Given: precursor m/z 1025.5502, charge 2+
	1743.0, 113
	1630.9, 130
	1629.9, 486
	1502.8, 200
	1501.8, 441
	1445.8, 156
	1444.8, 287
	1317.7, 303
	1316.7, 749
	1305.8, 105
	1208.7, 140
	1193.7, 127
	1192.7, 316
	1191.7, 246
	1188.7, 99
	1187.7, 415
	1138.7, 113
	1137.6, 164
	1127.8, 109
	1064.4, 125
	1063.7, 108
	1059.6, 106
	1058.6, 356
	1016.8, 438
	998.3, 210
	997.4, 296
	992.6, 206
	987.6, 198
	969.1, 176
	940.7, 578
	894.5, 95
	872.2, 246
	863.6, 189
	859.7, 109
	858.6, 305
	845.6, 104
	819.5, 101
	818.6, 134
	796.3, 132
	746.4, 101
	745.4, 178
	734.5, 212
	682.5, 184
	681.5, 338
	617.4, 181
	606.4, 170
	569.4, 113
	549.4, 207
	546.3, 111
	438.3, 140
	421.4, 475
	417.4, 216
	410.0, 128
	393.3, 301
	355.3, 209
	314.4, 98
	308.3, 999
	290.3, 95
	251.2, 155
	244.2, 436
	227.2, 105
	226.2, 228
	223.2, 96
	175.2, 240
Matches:
- LGHLK[Carbamidomethyl]KEEAEIQAELER, tentative, 40%
- LGHLKK[Carbamidomethyl]EEAEIQAELER, doubtful, 35%
- none of these, doubtful, 25%
Too few site-determining ions to place the modification firmly.
Matched peaks, taking the likeliest candidate:
ion	m/z
y1	175.2
y3	417.4
y4	546.3
y5	617.4
y6	745.4
y7	858.6
y8	987.6
y9	1058.6
y10	1187.7
y11	1316.7
y12	1444.8
y13	1629.9
y14	1743.0
y14++	872.2
y15++	940.7
y16++	969.1
b3	308.3
b4	421.4
b5	606.4
b6	734.5
b7	863.6
b8	992.6
b9	1063.7
b10	1192.7
b11	1305.8
b3-H2O	290.3
b7-H2O	845.6
a4	393.3
precursor-H2O++	1016.8
y6 13C	746.4
y7 13C	859.7
y9 13C	1059.6
y10 13C	1188.7
b10 13C	1193.7
y11 13C	1317.7
y12 13C	1445.8
y13 13C	1630.9

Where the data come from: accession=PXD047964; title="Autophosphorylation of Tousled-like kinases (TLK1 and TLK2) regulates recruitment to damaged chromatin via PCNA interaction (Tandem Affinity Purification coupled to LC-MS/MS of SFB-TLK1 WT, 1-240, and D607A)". Taxon: Homo sapiens. The sample: strain: HEK293T; material: cells; treatment: tandem affinity purification with SFB-TLK1 bait; extract: streptavidin and S-protein affinity purified complexes. Peptides were produced with trypsin as the protease. MS/MS acquired on Orbitrap Fusion Lumos. The fragment scans are low resolution (about ±0.5 m/z).